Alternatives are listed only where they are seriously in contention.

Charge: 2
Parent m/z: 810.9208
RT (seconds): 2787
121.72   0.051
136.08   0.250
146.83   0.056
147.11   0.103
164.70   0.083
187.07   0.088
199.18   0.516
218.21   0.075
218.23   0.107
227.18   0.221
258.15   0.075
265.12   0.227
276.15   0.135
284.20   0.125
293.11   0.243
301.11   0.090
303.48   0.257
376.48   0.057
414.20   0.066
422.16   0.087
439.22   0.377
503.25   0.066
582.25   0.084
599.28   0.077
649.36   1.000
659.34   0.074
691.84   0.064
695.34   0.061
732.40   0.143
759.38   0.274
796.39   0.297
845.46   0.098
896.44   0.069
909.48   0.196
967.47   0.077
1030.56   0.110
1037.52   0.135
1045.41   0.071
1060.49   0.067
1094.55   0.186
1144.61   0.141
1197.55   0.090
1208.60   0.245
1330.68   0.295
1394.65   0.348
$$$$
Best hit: ILGENGQLM(ox)PIYEK
Confidence: 99%
Elemental formula: C72H117N17O23S | Calculated monoisotopic mass: 1619.8229 Da | Error: +2.6 ppm | Bond coverage: 11 of 13 | Protein's organism: Drosophila melanogaster | Order not fixed by the main ion series: P10-I11
Annotated peaks: 649.36 y_5; 199.18 a_2; 439.22 y_3; 1394.65 y_12; 796.39 y_6; 136.08 imm. Y; 1208.60 y_10; 293.11 int YE; 265.12 int YE-CO; 227.18 b_2; 909.48 y_7; 1094.55 y_9; 1037.52 y_8; 276.15 y_2; 284.20 b_3; 1030.56 y_9-CH4SO; 147.11 y_1; 301.11 int GEN; 187.07 int GE; 258.15 y_2-H2O; 414.20 int LGEN; 503.25 int PIYE; 695.34 b_7-NH3

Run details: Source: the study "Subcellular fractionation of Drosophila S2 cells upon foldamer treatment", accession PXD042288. Sample organism: Drosophila melanogaster. Sample conditions: material: cultured cells; medium: Schneider's Drosophila medium; time: 48 h. The protein sample was treated with trypsin for digestion. Fragment spectra were generated by HCD and measured on Q Exactive HF.